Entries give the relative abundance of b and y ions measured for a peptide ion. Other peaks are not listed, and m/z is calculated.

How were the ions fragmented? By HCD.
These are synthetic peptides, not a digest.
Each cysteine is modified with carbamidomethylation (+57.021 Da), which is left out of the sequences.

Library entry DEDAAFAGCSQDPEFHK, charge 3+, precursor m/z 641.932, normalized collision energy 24
147.113 8 y1
245.077 55 b2
284.172 8 y2
329.171 4 y5(2+)
360.104 52 b3
431.141 22 b4
431.240 4 y3
494.230 2 y8(2+)
502.178 17 b5
574.245 6 y9(2+)
602.756 31 y10(2+)
638.275 63 y11(2+)
649.246 6 b6
657.336 29 y5
711.809 98 y12(2+)
747.328 79 y13(2+)
772.362 8 y6
782.846 41 y14(2+)
840.360 100 y15(2+)
900.421 4 y7
904.881 2 y16(2+)
987.453 10 y8
1147.484 2 y9
1204.505 10 y10
1275.542 5 y11

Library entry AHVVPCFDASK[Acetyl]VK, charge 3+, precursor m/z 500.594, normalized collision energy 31
147.113 10 y1
209.103 24 b2
246.181 8 y2
252.650 4 b5(2+)
308.172 63 b3
332.665 4 b6(2+)
407.240 100 b4
416.287 10 y3
503.319 35 y4
504.293 13 b5
547.271 8 y9(2+)
574.356 50 y5
664.324 46 b6
689.383 76 y6
836.451 40 y7
926.419 3 b8
996.482 3 y8

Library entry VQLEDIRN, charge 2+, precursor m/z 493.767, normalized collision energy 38
228.134 44 b2
289.162 11 y2
402.246 100 y3
517.273 19 y4
646.315 27 y5
759.400 73 y6
887.458 8 y7

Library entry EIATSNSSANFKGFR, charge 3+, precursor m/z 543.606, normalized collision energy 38
175.119 31 y1
243.134 33 b2
254.156 2 y4(2+)
314.171 4 b3
322.187 10 y2
327.690 5 y5(2+)
379.209 100 y3
384.711 11 y6(2+)
420.230 17 y7(2+)
463.746 30 y8(2+)
507.262 26 y9(2+)
507.304 32 y4
564.283 30 y10(2+)
607.799 38 y11(2+)
654.372 45 y5
658.323 12 y12(2+)
693.842 6 y13(2+)
768.415 63 y6
839.452 60 y7
926.484 67 y8
1013.516 58 y9
1127.559 21 y10
1214.591 19 y11

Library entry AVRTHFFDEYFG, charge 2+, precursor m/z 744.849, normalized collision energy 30
223.108 22 y2
327.214 4 b3
356.698 8 b6(2+)
386.171 4 y3
428.262 5 b4
430.232 7 b7(2+)
487.746 55 b8(2+)
552.267 100 b9(2+)
565.320 18 b5
633.799 29 b10(2+)
707.333 3 b11(2+)
712.389 14 b6
859.457 8 b7
974.484 12 b8
1103.527 25 b9
1266.590 13 b10

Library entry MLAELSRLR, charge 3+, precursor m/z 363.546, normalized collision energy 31
175.119 15 y1
245.132 3 b2
266.172 1 y4(2+)
288.203 4 y2
322.714 16 y5(2+)
387.235 10 y6(2+)
422.754 100 y7(2+)
479.296 70 y8(2+)
531.336 3 y4
644.420 3 y5
773.463 1 y6
844.500 1 y7

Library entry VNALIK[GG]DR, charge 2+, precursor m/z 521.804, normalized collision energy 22
175.119 7 y1
214.119 59 b2
285.156 63 b3
290.146 13 y2
323.188 2 y4(2+)
379.730 2 y5(2+)
398.240 33 b4
415.248 14 y6(2+)
472.270 27 y7(2+)
511.324 17 b5
532.284 76 y3
645.368 100 y4
753.462 5 b6
758.452 49 y5
829.489 70 y6
868.489 2 b7
943.532 11 y7

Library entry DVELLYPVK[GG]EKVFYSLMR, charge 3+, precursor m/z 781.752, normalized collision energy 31
175.119 3 y1
215.103 24 b2
344.145 36 b3
419.243 1 y3
457.229 21 b4
458.241 4 y7(2+)
506.276 4 y4
570.313 7 b5
669.339 4 y5
707.879 11 y10(2+)
733.377 2 b6
757.413 6 y11(2+)
805.940 100 y12(2+)
816.407 9 y6
887.471 81 y13(2+)
915.476 7 y7
944.013 35 y14(2+)
1000.556 14 y15(2+)
1043.571 6 y8
1065.077 13 y16(2+)
1172.613 6 y9
1414.751 2 y10
1610.872 3 y12

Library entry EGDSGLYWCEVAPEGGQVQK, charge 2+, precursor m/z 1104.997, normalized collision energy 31
147.113 2 y1
275.171 5 y2
302.098 4 b3
374.240 6 y3
446.152 5 b5
502.298 2 y4
559.236 10 b6
559.320 6 y5
616.341 22 y6
722.299 8 b7
745.384 4 y7
842.437 100 y8
908.378 5 b8
913.474 58 y9
1012.542 17 y10
1068.409 3 b9
1141.585 12 y11
1296.520 3 b11
1301.615 23 y12
1367.557 2 b12
1487.695 17 y13
1650.758 5 y14